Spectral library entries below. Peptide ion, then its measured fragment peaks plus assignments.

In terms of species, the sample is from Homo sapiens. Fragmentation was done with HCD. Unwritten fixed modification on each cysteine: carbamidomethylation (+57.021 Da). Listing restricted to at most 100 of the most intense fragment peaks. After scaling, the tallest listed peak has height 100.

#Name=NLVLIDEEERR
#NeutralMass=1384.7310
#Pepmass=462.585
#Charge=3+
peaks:
112.089:2 [R-NH3 immonium]
129.104:1
136.077:4
138.093:6
141.104:8
155.119:18
157.110:2 [y1-H2O]
158.094:2 [y1-NH3]
166.115:1 [y2^2]
175.121:29 [y1]
182.131:1
183.115:27
185.167:21 [int LV-CO]
199.182:13 [int LI-CO]
200.141:100 [a2]
201.126:2
211.109:1 [b2-NH3]
213.162:17 [int LV]
215.141:1
217.086:1 [int DE-CO]
227.178:2 [int LI]
228.116:2
228.137:26 [b2]
230.637:2 [y3^2]
245.079:2 [int DE]
265.157:7
268.168:8
282.184:1
293.153:8
295.158:5 [y4^2]
309.193:2 [b3-H2O]
310.179:4 [b3-NH3]
313.213:2 [y2-H2O]
314.197:1 [y2-NH3]
327.206:14 [b3]
329.197:6
331.224:18 [y2]
336.233:2
342.206:2 [int LID]
350.673:1 [y5-H2O^2]
359.031:10
359.681:22 [y5^2]
371.242:2
374.123:1 [int DEE]
417.194:5 [y6^2]
418.760:1
429.095:5
443.240:2 [y3-NH3]
454.277:1
458.241:5
460.265:5 [y3]
473.740:20 [y7^2]
482.278:7
487.203:1
494.265:2
499.302:1
530.281:51 [y8^2]
538.183:1
544.242:2 [int EEER]
562.256:2
571.320:7
572.285:2 [y4-NH3]
579.723:2
579.815:59 [y9^2]
581.338:5
589.313:2 [y4]
636.360:4 [y10^2]
636.857:5 [y10^2 iso1]
641.352:12
677.283:2
686.354:2
694.387:2
701.330:5 [y5-NH3]
718.355:4 [y5]
772.361:2
773.348:7
790.376:2
791.432:2
795.448:5
816.359:22 [y6-NH3]
833.385:7 [y6]
885.432:2
886.436:3
903.450:4
929.440:12 [y7-NH3]
946.464:5 [y7]
984.507:2
985.512:2
1002.517:2
1042.533:2 [y8-NH3]
1069.560:1
Reliability: high

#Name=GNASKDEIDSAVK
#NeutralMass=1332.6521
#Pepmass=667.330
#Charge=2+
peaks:
110.072:9
115.088:3
127.051:18
129.103:100 [y1-H2O]
130.087:55 [y1-NH3]
130.095:5
135.096:3
136.076:3
144.077:3 [a2]
147.113:91 [y1]
149.044:3
155.046:9 [b2-NH3]
159.077:3 [int AS]
159.113:8
167.056:22
172.072:86 [b2]
175.120:5
184.908:4
198.088:5
205.942:4
209.104:9
215.140:8 [int EI-CO]
216.135:24 [int SK]
225.044:17
228.171:5 [y2-H2O]
232.109:6
239.095:10
243.109:35 [b3]
243.133:11 [int EI]
246.182:44 [y2]
258.109:6
264.997:4
285.011:8
285.120:19
299.060:6
312.130:6 [b4-H2O]
317.219:11 [y3]
330.141:11 [b4]
338.148:31
341.022:6
355.070:27
359.029:100
404.251:61 [y4]
409.080:5
429.087:33
437.214:8
489.277:6
490.222:6
494.238:7
519.279:7 [y5]
565.339:5
573.266:6 [b6]
632.369:22 [y6]
719.377:15
759.359:5
761.406:25 [y7]
832.467:9
835.536:6
858.421:7 [y8-H2O]
876.434:90 [y8]
930.420:9 [b9]
931.431:9 [b9 iso1]
935.166:7
961.479:7
962.499:8
999.446:6 [b10-H2O]
1004.528:22 [y9]
1017.462:7
1088.485:34 [b11]
1089.504:23
1091.567:28 [y10]
1187.559:7 [b12]
Reliability: high

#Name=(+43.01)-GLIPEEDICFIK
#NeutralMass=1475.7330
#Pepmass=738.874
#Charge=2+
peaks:
120.081:25 [F immonium]
129.102:25 [y1-H2O]
130.086:11 [y1-NH3]
133.086:6
136.076:21
137.176:5
147.113:20 [y1]
159.092:7
163.326:5
175.119:8
186.124:26 [a2]
199.108:24
200.103:5
201.066:8
214.119:83 [b2]
226.119:5
227.103:28
228.134:9
229.118:5
229.155:5
233.166:6
234.145:13
240.134:6
243.134:6
244.166:9
244.547:5
245.077:5
248.262:6
250.120:5
256.150:5
260.198:9 [y2]
271.140:24
273.172:17
274.122:6
285.156:7
286.155:8
286.522:5
299.208:20 [a3]
301.167:12
308.107:14
310.176:18
314.151:10
327.204:9 [b3]
329.092:12
340.479:5
342.177:19
343.162:5
356.146:19 [int PEE]
356.193:9
362.641:5
389.149:11 [int DIC]
397.208:12
407.267:5 [y3]
421.191:7 [int ICF]
448.087:5
448.233:5
453.163:5
455.067:5
462.236:6
468.247:6
471.172:59 [int PEED]
496.243:6
536.219:8 [int DICF]
556.263:17
567.296:32 [y4]
575.775:26 [y9^2]
584.255:23 [int PEEDI]
606.613:5
624.338:10
643.536:5
665.269:5
679.506:5
680.380:21 [y5]
694.288:5
695.376:17
721.356:5
722.796:10
744.287:19 [int PEEDIC]
752.405:7
765.802:5
795.414:7 [y6]
863.366:12
891.356:20
924.448:20 [y7]
943.462:5
976.454:6
1004.449:8
1004.937:5
1053.495:36 [y8]
1121.920:7
1150.544:100 [y9]
1184.028:6
1331.279:5
1348.503:5
1414.774:5
1426.150:5
1438.771:5
1440.887:5
1443.400:5
1453.749:8
Reliability: very high

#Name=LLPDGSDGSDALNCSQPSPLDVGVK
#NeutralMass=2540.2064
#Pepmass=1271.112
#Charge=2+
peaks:
129.102:5 [y1-H2O]
147.113:13 [y1]
185.093:4 [int PS]
199.180:16 [a2]
213.087:11 [int PD]
227.175:7 [b2]
246.181:5 [y2]
270.108:8 [int PDG]
303.203:33 [y3]
326.172:16 [int LPD]
339.130:7
357.140:11 [int PDGS]
402.271:33 [y4]
426.164:3
433.115:4
454.158:7
454.304:5
472.167:33 [int PDGSD]
482.264:5 [int PLDVG]
490.172:3 [int NCSQ]
492.245:4
510.256:18 [int PSPLD]
511.179:5
515.175:4
517.297:18 [y5]
581.328:8 [int PLDVGV]
591.316:4
598.215:7
609.327:8 [int PSPLDV]
616.224:6
666.349:5
695.231:5
713.232:10
727.435:52 [y7]
731.247:19
737.427:4
747.406:4
765.415:9
766.270:4
774.295:6
784.273:12
802.284:12
814.463:10 [y8]
815.480:3
819.319:3
879.352:5
887.374:9
893.516:5 [y9-H2O]
897.353:8
898.372:4
911.519:100 [y9]
913.253:3
915.369:14
916.384:4
933.381:4
941.644:3
1001.431:4
1012.405:5
1021.579:7
1022.553:10 [y10-NH3]
1028.460:4 [b11]
1029.428:6
1030.416:3
1081.465:3
1112.522:3
1126.613:14 [y11]
1149.528:4
1158.022:11 [y23^2]
1158.525:18 [y23^2 iso1]
1159.049:6
1189.461:5
1276.496:4
1277.497:4
1286.639:17 [y12]
1288.673:3
1293.506:4
1369.523:4
1370.516:4
1376.565:4
1383.677:4
1386.548:5
1387.534:5
1400.681:26 [y13]
1404.534:11
1405.555:6
1513.605:3
1513.769:12 [y14]
1514.792:7
1536.463:3
1584.803:10 [y15]
1585.837:6
1588.653:4
1642.281:3
1699.861:6
1786.898:3
1843.878:8 [y18]
1844.923:5
1930.078:3
1958.938:4
1972.901:3
Reliability: very high